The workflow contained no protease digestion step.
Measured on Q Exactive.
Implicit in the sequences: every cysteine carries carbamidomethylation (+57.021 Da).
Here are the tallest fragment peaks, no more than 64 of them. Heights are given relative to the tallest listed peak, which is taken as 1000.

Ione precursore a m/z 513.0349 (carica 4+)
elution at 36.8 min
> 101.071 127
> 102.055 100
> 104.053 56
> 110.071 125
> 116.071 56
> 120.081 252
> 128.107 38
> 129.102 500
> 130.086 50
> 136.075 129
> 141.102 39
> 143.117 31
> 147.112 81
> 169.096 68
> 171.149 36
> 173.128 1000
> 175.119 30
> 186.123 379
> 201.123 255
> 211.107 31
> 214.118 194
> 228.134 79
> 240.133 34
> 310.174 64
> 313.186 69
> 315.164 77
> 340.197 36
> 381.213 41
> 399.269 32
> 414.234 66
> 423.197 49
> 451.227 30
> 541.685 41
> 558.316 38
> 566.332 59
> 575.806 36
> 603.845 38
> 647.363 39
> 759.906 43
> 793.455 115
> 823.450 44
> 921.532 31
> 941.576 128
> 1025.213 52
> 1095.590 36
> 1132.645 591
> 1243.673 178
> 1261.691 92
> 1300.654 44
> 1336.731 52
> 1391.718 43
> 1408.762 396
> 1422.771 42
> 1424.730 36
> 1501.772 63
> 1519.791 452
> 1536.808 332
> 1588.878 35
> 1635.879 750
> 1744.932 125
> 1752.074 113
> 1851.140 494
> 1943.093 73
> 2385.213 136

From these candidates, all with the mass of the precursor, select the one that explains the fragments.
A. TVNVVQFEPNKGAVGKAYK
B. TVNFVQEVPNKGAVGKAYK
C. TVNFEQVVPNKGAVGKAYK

Chosen: A (TVNVVQFEPNKGAVGKAYK). Matched b and y ions per candidate: 13 for A, 8 for B and 8 for C.

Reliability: 99%
Assignments: 101.071 immonium Q, 102.055 immonium E, 120.081 immonium F, 129.102 y1-H2O, 130.086 y1-NH3, 136.075 immonium Y, 147.112 y1, 173.128 a2, 186.123 internal-KG, 201.123 b2, 214.118 internal-VN, 228.134 internal-VQ, 310.174 y2, 313.186 internal-VNV, 315.164 b3, 340.197 internal-PNK, 381.213 y3, 414.234 b4, 558.316 y11-NH3^2, 566.332 y5, 759.906 y14-H2O^2, 793.455 y8, 1132.645 y11, 1243.673 y12-H2O, 1261.691 y12, 1391.718 y13-NH3, 1408.762 y13, 1519.791 y14-NH3, 1536.808 y14, 1635.879 y15